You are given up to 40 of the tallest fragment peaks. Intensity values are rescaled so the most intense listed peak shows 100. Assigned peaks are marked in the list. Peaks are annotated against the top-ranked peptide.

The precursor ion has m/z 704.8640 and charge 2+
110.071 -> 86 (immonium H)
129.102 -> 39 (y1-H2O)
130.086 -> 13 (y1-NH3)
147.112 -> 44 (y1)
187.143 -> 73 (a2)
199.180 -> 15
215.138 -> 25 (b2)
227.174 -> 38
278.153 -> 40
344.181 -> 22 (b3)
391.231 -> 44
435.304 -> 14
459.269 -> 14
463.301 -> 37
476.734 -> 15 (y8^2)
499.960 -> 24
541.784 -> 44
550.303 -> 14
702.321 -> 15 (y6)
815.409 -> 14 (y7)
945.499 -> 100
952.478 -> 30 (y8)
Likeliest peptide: TIELHLTGHMEK, probability 99%
Elemental formula: C61H101N17O19S | Calculated monoisotopic mass: 1407.7180 Da | Mass error: -3.3 ppm | Bond coverage: 6 of 11 | From protein: Copper resistance protein A (copA-II, Q88C03) | Species: Pseudomonas putida | Observed mass: 1407.713 Da

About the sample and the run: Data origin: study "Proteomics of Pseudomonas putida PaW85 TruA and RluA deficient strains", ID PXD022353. The sample was sourced from Pseudomonas putida KT2440. Conditions of this sample: strain: PaW85 (KT2440 isogenic); material: whole cells; genotype: rluA deletion; medium: M9 glucose + casamino acids; time: mid-log phase. Cleaved with trypsin. The spectra were recorded on LTQ Orbitrap XL.